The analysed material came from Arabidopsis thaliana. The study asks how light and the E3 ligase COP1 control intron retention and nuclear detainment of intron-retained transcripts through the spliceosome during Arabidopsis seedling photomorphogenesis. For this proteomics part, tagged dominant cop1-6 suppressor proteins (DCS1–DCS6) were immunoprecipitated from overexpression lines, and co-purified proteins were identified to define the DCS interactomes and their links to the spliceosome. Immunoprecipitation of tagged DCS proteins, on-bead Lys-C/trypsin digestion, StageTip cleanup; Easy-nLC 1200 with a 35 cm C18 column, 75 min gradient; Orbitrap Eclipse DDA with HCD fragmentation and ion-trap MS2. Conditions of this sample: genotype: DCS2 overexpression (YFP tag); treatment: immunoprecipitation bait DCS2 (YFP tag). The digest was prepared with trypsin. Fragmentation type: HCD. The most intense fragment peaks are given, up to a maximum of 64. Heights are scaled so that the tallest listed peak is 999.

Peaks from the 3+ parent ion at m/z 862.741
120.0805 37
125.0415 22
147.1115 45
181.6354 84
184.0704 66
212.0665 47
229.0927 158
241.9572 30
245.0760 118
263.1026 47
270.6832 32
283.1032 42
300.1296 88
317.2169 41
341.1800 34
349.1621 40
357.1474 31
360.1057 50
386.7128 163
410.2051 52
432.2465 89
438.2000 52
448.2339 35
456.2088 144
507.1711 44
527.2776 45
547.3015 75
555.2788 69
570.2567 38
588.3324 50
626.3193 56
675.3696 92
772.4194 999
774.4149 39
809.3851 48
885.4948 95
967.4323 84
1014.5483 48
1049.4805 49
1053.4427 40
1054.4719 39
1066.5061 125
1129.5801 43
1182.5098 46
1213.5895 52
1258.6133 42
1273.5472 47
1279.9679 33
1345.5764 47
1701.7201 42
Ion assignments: y1 +K (147.11), y3 +VA (317.22), y4 +D (432.25), y6 +GV (588.33), y7 +S (675.37), y8 +P (772.42), y8(2+) (386.71), y9 +I (885.49), y10 +E (1014.55), y11 +D (1129.58), y12 +E (1258.61), b2 +NN (229.09), b3 +A (300.13), b4 +G (357.15), b9 (967.43), b10 +V (1066.51), b11 +F (1213.59), b15 (1701.72), b2-17 (212.07), b3-17 (283.10), b10-17 (1049.48), int DE (245.08), int FD (263.10), int PSGV (341.18), int PHN (349.16), int DED (360.11), int PSGVD (456.21), int FDED (507.17), int PHNVV (547.30), int PSGVDV (555.28), F immonium (120.08)
Possible sequences:
1. NNAGYPHNVVFDEDEIPSGVDVAK (99%)
Elemental formula: C113H168N30O40
Calculated mass: 2585.2034 Da
Explained intensity: 78%
Backbone bonds with an ion: 16 of 23
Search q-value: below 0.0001
Source protein: Plastocyanin major isoform, chloroplastic (DRT112, P42699)
Protein positions: 99-122
Organism: Arabidopsis thaliana
Observed mass: 2585.201 Da